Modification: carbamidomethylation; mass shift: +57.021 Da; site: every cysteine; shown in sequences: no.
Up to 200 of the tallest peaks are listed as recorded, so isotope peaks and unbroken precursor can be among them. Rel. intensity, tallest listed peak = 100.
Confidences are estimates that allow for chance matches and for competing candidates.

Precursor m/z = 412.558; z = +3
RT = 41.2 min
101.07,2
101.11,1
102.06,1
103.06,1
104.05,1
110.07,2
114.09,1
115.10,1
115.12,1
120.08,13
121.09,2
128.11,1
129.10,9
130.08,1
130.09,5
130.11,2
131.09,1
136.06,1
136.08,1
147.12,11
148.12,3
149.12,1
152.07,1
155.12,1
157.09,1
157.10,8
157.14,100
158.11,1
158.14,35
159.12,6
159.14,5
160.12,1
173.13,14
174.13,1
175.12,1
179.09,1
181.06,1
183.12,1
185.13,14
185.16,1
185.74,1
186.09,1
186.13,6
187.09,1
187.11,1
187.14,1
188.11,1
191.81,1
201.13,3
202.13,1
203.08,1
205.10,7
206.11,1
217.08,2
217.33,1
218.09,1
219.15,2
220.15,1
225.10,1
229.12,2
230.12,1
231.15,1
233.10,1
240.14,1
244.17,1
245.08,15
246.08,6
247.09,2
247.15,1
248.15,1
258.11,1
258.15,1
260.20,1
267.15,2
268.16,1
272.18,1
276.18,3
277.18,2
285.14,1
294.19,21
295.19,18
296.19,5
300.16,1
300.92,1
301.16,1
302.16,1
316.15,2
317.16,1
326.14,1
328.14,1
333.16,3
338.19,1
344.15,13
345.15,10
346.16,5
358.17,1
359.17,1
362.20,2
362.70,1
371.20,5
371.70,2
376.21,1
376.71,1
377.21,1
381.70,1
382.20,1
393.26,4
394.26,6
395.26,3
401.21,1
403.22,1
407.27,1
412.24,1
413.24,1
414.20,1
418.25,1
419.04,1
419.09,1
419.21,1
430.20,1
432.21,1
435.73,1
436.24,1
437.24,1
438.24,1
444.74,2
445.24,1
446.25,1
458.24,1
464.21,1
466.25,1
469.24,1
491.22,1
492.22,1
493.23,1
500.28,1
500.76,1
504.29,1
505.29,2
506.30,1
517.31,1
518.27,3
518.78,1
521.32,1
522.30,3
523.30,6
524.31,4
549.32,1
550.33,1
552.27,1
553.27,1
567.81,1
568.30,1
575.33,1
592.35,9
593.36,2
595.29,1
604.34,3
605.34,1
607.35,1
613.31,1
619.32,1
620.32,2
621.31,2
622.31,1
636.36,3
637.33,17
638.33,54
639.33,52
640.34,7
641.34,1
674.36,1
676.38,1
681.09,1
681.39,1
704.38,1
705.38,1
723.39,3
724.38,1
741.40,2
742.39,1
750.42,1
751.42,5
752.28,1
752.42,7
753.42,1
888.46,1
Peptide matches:
  TVFFHSLQEK (prob. 0.90)
PTMs: none
Molecular formula: C58H86N14O16
Calculated mass: 1234.6346 Da
Cleavages seen: 7 of 9
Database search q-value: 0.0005
Peak annotations: 147.12 (y1) | 517.31 (y4) | 604.34 (y5) | 741.40 (y6) | 371.20 (y6²⁺) | 444.74 (y7²⁺) | 518.27 (y8²⁺) | 567.81 (y9²⁺) | 201.13 (b2) | 129.10 (y1-H2O) | 130.09 (y1-NH3) | 258.15 (y2-H2O) | 500.28 (y4-NH3) | 723.39 (y6-H2O) | 362.20 (y6-H2O²⁺) | 435.73 (y7-H2O²⁺) | 183.12 (b2-H2O) | 173.13 (a2) | 101.07 (Imm-Q) | 101.11 (Imm-K) | 102.06 (Imm-E) | 110.07 (Imm-H) | 120.08 (Imm-F) | 121.09 (Imm-F isotope) | 130.11 (y1-H2O isotope) | 131.09 (y1-NH3 isotope) | 148.12 (y1 isotope) | 174.13 (a2 isotope) | 202.13 (b2 isotope) | 371.70 (y6²⁺ isotope) | 445.24 (y7²⁺ isotope) | 518.78 (y8²⁺ isotope) | 605.34 (y5 isotope)

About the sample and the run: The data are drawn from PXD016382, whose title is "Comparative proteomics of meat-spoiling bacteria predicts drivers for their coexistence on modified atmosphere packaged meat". Conditions of this sample: material: bacterial cells; medium: meat simulation medium; time: exponential growth phase. The sample was digested using trypsin. How were the spectra acquired? On Q Exactive HF-X, using HCD.